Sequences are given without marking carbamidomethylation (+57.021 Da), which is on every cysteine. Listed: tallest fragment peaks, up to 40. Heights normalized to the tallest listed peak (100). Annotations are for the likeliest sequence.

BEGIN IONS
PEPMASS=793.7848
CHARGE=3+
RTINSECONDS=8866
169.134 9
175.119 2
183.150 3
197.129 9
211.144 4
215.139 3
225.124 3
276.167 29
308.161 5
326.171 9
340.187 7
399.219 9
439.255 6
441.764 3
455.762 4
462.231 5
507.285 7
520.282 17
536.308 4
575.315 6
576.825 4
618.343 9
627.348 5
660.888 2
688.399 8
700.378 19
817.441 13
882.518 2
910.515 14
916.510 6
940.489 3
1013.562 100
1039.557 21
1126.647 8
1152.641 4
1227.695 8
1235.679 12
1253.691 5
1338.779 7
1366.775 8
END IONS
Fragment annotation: y1 +R (175.12), y2 +T (276.17), y4 +AD (462.23), y5 +L (575.32), y6 +L (688.40), y7 +E (817.44), y8 +V (916.51), y9 +P (1013.56), y9++ (507.29), y10 +L (1126.65), y11 +T (1227.70), b6 (700.38), b7++ +P (399.22), b8 +L (910.52), b8++ (455.76), b9 +E (1039.56), b9++ (520.28), b10 +L (1152.64), b10++ (576.83), b11 +T (1253.69), b11++ (627.35), b12 +L (1366.78), b11-H2O (1235.68), b11-H2O++ (618.34), a8 (882.52), a12 (1338.78), internal PV-CO (169.13), internal PL-CO (183.15), internal PV (197.13), internal PL (211.14), internal LT (215.14), internal PVE-H2O (308.16), internal PVE (326.17), internal EPL (340.19), internal LPVE (439.26)
Rank 1: VFRAPEPLELTLPVELLADTR
Probability: 99%
Formula: C109H179N27O32; Calculated mass: 2378.3209 Da; Bonds covered: 14 of 20; Organism: Homo sapiens; Precursor neutral mass: 2378.333 Da

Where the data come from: Material from Homo sapiens was analysed. Sample details: material: stimulated saliva; extract: LysC and trypsin digest; method: nano-LC C18 reversed phase, Q Exactive HF, top12 DDA HCD. The proteins underwent trypsin digestion. Note that fragmentation was by HCD.